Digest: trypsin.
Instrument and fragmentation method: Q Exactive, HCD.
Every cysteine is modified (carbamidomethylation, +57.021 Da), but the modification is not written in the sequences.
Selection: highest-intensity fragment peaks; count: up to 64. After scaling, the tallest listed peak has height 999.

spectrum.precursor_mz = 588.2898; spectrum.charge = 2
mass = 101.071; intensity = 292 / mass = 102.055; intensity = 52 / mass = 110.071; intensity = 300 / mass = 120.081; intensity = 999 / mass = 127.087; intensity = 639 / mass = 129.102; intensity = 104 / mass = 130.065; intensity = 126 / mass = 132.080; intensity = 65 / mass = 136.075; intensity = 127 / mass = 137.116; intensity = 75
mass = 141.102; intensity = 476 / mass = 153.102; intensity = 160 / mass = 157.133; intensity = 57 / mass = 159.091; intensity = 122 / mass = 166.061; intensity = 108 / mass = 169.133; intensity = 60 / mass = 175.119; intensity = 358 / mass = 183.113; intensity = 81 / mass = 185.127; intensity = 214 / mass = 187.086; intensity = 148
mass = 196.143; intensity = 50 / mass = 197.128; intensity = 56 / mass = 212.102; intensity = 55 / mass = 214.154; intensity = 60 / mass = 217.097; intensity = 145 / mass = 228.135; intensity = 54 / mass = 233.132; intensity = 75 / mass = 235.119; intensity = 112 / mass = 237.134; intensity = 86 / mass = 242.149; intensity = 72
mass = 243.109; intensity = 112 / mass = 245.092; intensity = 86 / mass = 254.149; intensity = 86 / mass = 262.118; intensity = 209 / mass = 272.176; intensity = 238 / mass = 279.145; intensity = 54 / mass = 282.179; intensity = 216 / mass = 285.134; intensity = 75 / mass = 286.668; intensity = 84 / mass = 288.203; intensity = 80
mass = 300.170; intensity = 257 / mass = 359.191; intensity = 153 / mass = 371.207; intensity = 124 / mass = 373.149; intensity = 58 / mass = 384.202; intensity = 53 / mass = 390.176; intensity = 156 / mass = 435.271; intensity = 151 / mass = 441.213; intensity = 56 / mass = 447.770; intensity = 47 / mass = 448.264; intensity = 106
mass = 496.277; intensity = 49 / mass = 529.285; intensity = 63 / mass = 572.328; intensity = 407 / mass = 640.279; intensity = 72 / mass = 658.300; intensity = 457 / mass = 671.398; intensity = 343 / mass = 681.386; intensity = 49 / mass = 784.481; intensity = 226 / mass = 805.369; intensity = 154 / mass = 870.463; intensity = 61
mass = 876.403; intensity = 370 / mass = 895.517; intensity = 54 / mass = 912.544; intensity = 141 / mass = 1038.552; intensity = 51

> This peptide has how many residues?
10 residues in total.

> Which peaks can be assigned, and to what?
mz,ion
120.081,imm. F
159.091,imm. W
185.127,y1
254.149,y2-H2O
272.176,a2
300.170,b2
359.191,y3
371.207,b3
658.300,y6
805.369,y7
876.403,y8

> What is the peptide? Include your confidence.
LWAFPSDSSR[+10.0083] [99%]

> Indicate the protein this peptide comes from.
HMG box transcription factor BBX (BBX, Q8WY36), residues 170 to 179.

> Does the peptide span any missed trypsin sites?
There are none.

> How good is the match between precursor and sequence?
The error is +0.3 ppm, given a calculated m/z of 588.2896.